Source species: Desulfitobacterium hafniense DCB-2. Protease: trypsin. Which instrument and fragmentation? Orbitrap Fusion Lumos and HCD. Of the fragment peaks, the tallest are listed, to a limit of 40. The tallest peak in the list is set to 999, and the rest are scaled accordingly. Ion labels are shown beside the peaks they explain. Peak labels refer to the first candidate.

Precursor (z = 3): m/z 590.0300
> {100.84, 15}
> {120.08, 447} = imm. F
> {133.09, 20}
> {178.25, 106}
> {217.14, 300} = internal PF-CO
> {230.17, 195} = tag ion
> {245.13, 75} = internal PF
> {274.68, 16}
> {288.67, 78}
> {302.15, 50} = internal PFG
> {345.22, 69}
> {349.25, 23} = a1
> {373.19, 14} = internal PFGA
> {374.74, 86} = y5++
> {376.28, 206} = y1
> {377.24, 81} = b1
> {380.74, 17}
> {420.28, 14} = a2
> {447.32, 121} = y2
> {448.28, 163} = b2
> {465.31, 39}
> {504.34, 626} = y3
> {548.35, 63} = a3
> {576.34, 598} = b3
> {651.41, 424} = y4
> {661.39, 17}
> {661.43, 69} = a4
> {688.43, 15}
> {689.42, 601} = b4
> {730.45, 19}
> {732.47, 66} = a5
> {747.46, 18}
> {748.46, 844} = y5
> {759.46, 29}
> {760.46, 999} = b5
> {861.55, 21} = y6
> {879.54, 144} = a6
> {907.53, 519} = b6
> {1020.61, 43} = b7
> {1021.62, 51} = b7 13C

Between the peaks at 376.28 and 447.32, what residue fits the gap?
Observed 71.04, residue mass 71.04, matched to alanine (A).

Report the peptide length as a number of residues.
It has 12 residues.

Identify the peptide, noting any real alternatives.
[+229.1629]-FAQLAFIPFGAK[+229.1629]
Reliability: 0.99
Alternative assignments: none found

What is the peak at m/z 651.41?
The signal at m/z 651.41 corresponds to y4, namely the last 4 residues (FGAK), charge 1+.